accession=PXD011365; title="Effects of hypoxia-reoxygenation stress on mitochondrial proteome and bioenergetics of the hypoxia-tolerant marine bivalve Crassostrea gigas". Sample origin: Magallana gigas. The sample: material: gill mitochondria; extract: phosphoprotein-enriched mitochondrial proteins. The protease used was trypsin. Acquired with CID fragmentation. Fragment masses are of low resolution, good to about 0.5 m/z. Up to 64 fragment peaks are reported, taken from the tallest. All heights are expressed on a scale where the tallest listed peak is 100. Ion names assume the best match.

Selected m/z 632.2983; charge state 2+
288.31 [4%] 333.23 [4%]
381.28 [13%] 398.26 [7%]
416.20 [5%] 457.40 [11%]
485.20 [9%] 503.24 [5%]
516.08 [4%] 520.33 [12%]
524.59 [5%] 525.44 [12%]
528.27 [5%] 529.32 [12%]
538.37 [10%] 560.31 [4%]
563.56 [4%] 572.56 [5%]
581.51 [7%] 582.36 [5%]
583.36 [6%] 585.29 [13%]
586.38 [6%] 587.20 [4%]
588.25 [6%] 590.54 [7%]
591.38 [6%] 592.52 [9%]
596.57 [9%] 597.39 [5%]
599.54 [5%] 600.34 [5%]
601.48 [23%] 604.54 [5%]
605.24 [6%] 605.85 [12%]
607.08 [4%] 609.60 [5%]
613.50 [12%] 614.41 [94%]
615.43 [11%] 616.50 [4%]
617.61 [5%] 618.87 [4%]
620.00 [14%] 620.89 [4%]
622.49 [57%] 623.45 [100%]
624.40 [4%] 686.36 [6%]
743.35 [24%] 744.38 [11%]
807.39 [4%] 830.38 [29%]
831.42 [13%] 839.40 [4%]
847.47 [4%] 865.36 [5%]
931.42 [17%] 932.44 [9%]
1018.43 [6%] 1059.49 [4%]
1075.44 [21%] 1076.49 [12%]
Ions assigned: [(333.23, "b4"), (381.28, "y3"), (416.20, "b5-H2O"), (457.40, "y9-H2O(2+)"), (503.24, "b6-H2O"), (528.27, "y4"), (529.32, "y11-H2O(2+)"), (538.37, "y11(2+)"), (560.31, "b7-H2O"), (585.29, "y5"), (586.38, "y5 M+1"), (623.45, "precursor-H2O(2+)"), (686.36, "y6"), (743.35, "y7"), (744.38, "y7 M+1"), (830.38, "y8"), (831.42, "y8 M+1"), (865.36, "b10-H2O"), (931.42, "y9"), (932.44, "y9 M+1"), (1018.43, "y10"), (1075.44, "y11"), (1076.49, "y11 M+1")]
Possible peptides:
1. TSGSTSGTGFSFK | 0.99
Mods: none | Formula: C54H82N14O21 | Theoretical neutral mass: 1262.5779 Da | Precursor mass error: +3.3 ppm | Bonds covered: 9 of 12 | Protein's organism: Magallana gigas | Precursor neutral mass: 1262.582 Da | Order taken from the database: T1-S2, S11-K13